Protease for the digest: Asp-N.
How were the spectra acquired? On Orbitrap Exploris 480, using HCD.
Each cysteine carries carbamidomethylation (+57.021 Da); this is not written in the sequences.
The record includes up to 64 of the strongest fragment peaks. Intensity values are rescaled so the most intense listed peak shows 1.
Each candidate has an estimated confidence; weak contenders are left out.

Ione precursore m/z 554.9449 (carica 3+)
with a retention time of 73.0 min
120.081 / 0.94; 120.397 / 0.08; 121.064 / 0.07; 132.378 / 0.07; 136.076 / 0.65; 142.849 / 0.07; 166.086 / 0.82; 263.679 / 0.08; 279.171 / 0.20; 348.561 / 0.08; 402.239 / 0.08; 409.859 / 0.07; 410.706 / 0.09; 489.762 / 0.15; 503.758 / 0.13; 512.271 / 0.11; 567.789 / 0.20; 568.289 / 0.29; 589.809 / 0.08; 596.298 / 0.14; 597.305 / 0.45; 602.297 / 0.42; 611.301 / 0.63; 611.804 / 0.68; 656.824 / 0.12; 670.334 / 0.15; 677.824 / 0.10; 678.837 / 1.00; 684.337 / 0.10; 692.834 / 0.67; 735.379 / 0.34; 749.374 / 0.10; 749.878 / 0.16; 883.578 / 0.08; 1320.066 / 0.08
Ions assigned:
ion	m/z
y1 +F	166.09
y2 +L	279.17
b6^2+	410.71
b8^2+ +SV	503.76
b9^2+ +Q	567.79
b10^2+ +S	611.30
b11^2+ +Y	692.83
b12^2+ +L	749.37
b10-H2O^2+	602.30
Imm-F	120.08
Imm-Y	136.08
b10^2+ isotope	611.80
b12^2+ isotope	749.88
Candidates:
1) TNRRYESVQSYLF, probability 99%
Mods: none
Precursor error: -2.0 ppm
Bonds covered: 6 of 12